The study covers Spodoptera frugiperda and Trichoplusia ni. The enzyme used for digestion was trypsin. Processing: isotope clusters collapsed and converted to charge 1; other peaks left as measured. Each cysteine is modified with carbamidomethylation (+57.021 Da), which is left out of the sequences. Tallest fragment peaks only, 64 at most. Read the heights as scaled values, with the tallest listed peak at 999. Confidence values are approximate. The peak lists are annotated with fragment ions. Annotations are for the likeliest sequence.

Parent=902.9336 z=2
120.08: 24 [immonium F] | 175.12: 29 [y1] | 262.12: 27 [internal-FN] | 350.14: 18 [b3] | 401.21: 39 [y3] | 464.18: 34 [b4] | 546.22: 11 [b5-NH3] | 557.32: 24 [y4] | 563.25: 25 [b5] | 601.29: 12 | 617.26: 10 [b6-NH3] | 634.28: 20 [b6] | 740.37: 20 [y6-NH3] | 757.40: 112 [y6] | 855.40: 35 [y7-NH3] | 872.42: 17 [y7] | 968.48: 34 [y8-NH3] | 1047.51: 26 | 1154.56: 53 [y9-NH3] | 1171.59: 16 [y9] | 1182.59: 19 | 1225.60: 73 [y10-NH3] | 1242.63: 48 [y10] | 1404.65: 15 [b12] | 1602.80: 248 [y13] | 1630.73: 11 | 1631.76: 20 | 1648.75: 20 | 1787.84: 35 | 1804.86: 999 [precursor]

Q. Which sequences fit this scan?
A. SDFNVAWLDAERPER - 99%